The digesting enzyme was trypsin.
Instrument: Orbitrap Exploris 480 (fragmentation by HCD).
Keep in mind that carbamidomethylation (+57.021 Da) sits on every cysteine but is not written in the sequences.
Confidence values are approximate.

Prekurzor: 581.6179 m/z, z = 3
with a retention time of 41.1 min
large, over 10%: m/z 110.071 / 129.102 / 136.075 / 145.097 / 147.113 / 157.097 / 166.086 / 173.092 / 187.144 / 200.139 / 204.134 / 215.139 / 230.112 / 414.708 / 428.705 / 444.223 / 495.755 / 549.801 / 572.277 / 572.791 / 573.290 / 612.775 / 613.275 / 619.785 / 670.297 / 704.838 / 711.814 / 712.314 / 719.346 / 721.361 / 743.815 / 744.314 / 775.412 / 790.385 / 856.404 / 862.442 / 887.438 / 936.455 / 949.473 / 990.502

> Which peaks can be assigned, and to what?
immonium H (110.071); y1-H2O (129.102); y1 (147.113); y2 (204.134); b7++ (428.705); y9++ (444.223); b5 (572.277); b11++ (619.785); b13++ (704.838); b6 (719.346); y8 (790.385); b7 (856.404); y9 (887.438)

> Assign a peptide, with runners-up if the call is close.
{"QRGTEFHPGNNIGMGK": "confident"}

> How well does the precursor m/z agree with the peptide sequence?
Calculated m/z 581.6179 implies an error of 0.0 ppm.